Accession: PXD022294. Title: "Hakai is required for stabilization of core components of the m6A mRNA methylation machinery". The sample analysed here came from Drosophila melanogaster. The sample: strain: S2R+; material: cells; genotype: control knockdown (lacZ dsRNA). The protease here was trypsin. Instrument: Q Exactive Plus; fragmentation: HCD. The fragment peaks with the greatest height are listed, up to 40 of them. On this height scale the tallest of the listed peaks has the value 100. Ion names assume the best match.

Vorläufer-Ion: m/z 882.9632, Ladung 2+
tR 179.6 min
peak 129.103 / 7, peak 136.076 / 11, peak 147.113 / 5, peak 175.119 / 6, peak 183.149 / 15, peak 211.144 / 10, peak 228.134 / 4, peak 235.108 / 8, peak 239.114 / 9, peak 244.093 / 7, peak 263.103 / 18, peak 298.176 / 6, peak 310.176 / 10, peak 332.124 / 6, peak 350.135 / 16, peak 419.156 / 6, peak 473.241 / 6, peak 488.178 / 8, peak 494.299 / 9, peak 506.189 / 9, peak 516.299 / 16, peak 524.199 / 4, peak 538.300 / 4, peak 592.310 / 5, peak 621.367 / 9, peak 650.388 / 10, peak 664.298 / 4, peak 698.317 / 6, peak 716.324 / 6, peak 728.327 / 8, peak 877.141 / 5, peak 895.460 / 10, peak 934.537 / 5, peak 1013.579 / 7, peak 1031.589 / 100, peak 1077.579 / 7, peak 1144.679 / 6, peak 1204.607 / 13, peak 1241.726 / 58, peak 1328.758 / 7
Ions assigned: 147.113: y_1, 310.176: y_2, 494.299: y_4, 650.388: y_6, 934.537: y_9, 1031.589: y_10, 516.299: y_10++, 1144.679: y_11, 1241.726: y_12, 621.367: y_12++, 1328.758: y_13, 263.103: b_2, 350.135: b_3, 524.199: b_5, 129.103: y_1-H2O, 332.124: b_3-H2O, 419.156: b_4-H2O, 506.189: b_5-H2O, 716.324: b_7-H2O, 235.108: a_2, 183.149: internal PL-CO, 211.144: internal PL, 228.134: internal NL, 298.176: internal SPL, 538.300: internal PGNLGV, 136.076: Imm-Y
Candidate: FDSSSPLPGNLGVALYK - 99%
Modifications: none
Chemical formula: C81H125N19O25
Monoisotopic mass: 1763.9094 Da
Precursor mass error: +1.4 ppm